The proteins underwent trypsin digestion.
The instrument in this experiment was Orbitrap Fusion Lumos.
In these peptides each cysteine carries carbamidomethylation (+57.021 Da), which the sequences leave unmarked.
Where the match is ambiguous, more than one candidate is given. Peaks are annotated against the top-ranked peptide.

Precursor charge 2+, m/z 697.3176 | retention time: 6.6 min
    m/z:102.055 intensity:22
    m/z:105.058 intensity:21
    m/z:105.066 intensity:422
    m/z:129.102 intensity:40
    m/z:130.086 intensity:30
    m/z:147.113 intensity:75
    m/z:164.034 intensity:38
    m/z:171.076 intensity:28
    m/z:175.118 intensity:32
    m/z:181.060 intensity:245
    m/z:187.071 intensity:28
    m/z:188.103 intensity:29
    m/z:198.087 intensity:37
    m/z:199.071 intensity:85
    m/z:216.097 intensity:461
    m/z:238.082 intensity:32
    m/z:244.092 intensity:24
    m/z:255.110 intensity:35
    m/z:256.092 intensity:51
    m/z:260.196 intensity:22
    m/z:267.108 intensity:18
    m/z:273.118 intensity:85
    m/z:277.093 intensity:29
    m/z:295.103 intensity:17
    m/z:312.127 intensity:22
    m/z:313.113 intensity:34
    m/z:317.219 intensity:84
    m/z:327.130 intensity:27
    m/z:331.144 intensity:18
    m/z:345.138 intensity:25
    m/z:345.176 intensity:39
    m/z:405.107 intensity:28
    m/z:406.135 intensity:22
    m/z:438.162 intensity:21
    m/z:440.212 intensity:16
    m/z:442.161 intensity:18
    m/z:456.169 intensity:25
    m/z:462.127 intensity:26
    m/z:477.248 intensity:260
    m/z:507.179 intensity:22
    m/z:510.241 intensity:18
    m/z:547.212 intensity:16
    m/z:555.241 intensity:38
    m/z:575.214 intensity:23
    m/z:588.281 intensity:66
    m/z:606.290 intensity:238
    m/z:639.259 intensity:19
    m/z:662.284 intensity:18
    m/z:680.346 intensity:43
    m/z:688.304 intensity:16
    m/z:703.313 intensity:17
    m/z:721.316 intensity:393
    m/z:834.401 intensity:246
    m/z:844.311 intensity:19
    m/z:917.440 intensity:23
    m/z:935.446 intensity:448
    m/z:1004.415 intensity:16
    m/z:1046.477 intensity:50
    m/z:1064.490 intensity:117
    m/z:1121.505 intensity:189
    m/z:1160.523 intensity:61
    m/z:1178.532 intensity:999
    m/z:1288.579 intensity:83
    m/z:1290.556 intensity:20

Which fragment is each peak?
147.113 = y1; 260.196 = y2; 317.219 = y3; 477.248 = y4; 606.290 = y5; 721.316 = y6; 834.401 = y7; 935.446 = y8; 1064.490 = y9; 1121.505 = y10; 1178.532 = y11; 216.097 = b2; 273.118 = b3; 129.102 = y1-H2O; 130.086 = y1-NH3; 588.281 = y5-H2O; 703.313 = y6-H2O; 917.440 = y8-H2O; 1046.477 = y9-H2O; 1160.523 = y11-H2O; 1288.579 = y12-H2O; 198.087 = b2-H2O; 199.071 = b2-NH3; 255.110 = b3-H2O; 256.092 = b3-NH3; 312.127 = b4-H2O; 313.113 = b4-NH3; 188.103 = a2; 688.304 = prec-H2O 2+; 187.071 = GE internal; 244.092 = GGE internal; 331.144 = CGL internal; 345.138 = GGET internal; 405.107 = DEC internal; 462.127 = DECG internal; 102.055 = immonium E

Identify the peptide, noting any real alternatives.
SQGGETLDECGLK (0.99)

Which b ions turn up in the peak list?
b2 and b3.

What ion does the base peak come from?
Peak m/z 1178.532 -> y11: the last 11 residues (GGETLDECGLK), charge 1+.

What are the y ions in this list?
y1, y2, y3, y4, y5, y6, y7, y8, y9, y10 and y11.

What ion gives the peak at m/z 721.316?
m/z 721.316 = y6; the last 6 residues (DECGLK), charge 1+.